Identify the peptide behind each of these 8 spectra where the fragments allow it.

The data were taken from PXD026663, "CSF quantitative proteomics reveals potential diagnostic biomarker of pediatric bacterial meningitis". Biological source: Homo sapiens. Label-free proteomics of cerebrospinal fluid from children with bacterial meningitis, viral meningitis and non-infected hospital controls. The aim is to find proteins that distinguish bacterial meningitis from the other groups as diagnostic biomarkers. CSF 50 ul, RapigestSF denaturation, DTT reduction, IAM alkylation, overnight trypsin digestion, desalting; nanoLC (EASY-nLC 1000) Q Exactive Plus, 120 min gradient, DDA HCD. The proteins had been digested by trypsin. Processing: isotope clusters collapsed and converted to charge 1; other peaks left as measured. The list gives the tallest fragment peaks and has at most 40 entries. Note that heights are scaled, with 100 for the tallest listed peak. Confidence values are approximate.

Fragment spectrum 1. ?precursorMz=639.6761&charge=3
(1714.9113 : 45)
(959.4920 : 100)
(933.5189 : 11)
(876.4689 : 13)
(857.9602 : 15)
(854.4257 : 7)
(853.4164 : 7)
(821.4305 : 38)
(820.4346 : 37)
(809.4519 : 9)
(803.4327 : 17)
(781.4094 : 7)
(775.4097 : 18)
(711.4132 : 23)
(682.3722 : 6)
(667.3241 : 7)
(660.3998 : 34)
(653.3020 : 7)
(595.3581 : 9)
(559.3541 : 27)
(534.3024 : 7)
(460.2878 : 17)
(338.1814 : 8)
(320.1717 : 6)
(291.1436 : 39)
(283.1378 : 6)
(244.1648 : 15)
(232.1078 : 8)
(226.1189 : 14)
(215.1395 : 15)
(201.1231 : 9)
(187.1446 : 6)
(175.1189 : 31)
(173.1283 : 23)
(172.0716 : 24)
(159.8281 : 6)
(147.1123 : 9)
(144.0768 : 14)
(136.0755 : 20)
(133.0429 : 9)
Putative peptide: no confident match

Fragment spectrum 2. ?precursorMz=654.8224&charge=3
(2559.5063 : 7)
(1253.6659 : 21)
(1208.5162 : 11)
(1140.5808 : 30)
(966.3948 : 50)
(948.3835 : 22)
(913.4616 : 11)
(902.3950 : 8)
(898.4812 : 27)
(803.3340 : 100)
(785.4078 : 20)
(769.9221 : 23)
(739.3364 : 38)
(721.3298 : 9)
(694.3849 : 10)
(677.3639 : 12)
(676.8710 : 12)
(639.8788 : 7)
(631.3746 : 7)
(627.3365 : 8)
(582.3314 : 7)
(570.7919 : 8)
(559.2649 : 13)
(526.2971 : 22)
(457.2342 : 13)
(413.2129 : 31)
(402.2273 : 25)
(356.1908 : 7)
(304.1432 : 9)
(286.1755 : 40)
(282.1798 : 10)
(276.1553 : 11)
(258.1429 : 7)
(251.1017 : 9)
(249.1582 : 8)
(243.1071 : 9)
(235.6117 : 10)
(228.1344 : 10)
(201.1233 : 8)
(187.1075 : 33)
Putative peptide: unidentified

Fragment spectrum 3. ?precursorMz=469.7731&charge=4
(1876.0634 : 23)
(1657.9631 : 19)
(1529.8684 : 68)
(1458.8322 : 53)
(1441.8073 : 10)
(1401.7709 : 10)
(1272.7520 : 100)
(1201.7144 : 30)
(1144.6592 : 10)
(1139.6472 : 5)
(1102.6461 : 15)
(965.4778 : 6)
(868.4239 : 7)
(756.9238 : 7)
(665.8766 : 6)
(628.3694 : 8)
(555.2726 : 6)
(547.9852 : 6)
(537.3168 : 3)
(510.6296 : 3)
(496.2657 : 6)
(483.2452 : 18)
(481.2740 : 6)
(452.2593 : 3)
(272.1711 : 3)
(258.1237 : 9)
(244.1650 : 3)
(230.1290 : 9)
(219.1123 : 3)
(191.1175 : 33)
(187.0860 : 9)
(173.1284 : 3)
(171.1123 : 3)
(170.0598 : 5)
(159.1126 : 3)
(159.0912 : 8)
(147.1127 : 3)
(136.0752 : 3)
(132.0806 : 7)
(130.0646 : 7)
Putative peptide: unidentified

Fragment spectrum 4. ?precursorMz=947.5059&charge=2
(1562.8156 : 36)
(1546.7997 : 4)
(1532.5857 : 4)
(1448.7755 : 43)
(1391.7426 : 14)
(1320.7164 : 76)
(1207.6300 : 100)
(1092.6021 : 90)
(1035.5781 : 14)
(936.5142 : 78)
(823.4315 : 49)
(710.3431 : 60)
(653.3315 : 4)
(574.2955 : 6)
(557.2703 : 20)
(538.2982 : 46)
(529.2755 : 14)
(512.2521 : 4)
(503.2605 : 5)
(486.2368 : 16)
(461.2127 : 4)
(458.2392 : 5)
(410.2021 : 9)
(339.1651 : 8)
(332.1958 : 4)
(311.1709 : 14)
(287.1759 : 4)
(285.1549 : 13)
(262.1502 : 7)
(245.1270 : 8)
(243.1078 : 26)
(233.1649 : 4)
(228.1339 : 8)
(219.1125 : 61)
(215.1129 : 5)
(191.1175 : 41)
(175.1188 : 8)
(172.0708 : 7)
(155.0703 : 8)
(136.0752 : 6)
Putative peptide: unidentified

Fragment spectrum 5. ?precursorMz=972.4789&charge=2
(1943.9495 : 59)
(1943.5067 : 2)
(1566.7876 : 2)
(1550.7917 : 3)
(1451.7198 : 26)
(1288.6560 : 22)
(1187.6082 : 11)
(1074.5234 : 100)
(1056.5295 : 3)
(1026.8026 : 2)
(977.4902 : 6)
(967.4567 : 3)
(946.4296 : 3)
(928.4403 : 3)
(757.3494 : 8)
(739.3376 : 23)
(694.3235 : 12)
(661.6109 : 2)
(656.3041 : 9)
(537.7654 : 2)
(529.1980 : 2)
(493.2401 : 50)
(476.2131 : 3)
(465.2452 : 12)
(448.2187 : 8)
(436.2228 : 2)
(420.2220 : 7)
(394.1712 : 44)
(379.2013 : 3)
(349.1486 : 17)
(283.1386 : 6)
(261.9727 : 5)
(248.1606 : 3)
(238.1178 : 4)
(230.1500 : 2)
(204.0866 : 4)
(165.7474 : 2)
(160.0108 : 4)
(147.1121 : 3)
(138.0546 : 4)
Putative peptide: not identified

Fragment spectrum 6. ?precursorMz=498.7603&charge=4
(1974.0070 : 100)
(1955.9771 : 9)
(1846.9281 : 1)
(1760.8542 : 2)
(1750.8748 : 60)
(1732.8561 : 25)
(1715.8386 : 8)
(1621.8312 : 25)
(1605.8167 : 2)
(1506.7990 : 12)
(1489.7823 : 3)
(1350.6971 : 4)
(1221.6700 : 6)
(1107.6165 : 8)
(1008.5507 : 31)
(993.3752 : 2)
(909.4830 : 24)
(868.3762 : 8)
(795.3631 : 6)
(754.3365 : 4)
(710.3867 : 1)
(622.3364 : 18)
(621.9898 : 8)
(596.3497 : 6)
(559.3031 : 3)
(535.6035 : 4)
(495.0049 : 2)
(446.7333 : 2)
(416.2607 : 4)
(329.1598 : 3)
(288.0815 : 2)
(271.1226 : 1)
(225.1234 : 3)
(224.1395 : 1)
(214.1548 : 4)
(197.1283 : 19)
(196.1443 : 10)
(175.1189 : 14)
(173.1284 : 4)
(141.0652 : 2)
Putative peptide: QLEDRENVVMRPNHVR (0.99)
Calculated mass: 1991.0119 Da
Error: +0.1 ppm
Share of listed intensity explained: 58%
Bond coverage: 11 of 15
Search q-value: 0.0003
Protein's organism: Homo sapiens
Interpreted peaks:
* 175.1189 = y1
* 622.3364 = y5
* 909.4830 = y7
* 1008.5507 = y8
* 1107.6165 = y9
* 1221.6700 = y10
* 1350.6971 = y11
* 1506.7990 = y12
* 1621.8312 = y13
* 1750.8748 = y14
* 621.9898 = y15(3+)
* 446.7333 = y7-NH3(2+)
* 1489.7823 = y12-NH3
* 1732.8561 = y14-H2O
* 1846.9281 = y15-NH3
* 224.1395 = b2-H2O
* 225.1234 = b2-NH3
* 754.3365 = b6-NH3
* 868.3762 = b7-NH3
* 214.1548 = a2

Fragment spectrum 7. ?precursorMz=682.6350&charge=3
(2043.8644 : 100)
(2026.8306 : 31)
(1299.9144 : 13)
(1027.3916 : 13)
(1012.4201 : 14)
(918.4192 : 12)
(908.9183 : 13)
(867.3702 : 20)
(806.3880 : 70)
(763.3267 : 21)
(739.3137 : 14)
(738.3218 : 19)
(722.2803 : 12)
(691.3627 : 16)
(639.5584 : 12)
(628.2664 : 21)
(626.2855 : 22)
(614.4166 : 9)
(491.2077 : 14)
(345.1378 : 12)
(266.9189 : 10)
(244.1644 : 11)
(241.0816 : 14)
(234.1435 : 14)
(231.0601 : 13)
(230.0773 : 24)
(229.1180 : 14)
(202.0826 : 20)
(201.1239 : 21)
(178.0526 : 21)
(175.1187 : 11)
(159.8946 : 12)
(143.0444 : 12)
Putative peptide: unknown

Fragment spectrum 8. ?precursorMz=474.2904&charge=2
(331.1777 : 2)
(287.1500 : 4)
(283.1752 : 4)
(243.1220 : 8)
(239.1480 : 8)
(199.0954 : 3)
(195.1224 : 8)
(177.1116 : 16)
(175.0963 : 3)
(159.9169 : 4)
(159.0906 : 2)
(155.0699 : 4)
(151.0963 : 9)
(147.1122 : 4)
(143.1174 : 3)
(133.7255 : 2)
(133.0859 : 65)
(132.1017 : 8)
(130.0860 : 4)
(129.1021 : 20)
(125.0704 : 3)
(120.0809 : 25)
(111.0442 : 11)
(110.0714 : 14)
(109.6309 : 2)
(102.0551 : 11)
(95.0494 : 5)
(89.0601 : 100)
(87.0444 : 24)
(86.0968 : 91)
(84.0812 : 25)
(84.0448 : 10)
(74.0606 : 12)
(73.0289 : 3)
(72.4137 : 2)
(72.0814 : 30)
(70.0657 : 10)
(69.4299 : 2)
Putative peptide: none found